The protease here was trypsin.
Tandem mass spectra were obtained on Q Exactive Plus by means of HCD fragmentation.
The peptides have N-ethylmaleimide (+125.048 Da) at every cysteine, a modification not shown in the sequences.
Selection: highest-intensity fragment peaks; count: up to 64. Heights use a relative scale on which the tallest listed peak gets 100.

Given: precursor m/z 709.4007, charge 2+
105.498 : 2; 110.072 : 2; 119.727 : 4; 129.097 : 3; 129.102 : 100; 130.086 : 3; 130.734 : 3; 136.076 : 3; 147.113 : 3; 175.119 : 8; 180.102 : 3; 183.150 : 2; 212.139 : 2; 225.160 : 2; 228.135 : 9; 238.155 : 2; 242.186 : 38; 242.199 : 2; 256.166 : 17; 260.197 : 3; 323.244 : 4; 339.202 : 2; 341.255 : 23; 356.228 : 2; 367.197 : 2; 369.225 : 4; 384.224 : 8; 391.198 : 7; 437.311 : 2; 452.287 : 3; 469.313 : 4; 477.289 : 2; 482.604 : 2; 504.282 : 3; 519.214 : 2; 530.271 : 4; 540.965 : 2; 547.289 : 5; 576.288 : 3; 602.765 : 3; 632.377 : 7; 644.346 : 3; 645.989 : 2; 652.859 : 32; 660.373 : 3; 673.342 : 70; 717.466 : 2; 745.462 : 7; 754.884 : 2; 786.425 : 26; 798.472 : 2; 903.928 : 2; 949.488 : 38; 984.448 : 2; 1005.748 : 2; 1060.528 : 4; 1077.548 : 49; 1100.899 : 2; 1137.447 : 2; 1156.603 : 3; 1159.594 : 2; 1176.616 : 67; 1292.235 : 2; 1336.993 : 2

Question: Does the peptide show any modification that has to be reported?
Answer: No reportable modification.

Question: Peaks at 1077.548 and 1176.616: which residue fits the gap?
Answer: The spacing of 99.068 matches valine (V), whose residue mass is 99.068.

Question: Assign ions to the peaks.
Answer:
imm(Y)	136.076
y1	175.119
b2-17	225.160
internal VQ	228.135
b2	242.186
b3-18	323.244
b3	341.255
internal KVQ	356.228
internal VQY	391.198
b4-17	452.287
b4	469.313
internal VQYL	504.282
y8-18(2+)	530.271
y4	576.288
b5	632.377
y10-17(2+)	644.346
y10(2+)	652.859
y5	673.342
a6	717.466
b6	745.462
y6	786.425
y7	949.488
y8-17	1060.528
y8	1077.548
y9-17	1159.594
y9	1176.616

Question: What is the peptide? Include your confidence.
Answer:
- IKVQYLPSWQR, probability 0.99

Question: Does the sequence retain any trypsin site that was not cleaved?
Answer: Cleavage was missed after K2, for a total of 1.

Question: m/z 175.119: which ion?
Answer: mz=175.119; ion=y1; description=the last residue (R), charge 1+

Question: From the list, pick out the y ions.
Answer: y1, y4, y5, y6, y7, y8, y9 and y10.

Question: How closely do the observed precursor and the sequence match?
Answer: Theoretical m/z = 709.4012, thus error = -0.7 ppm.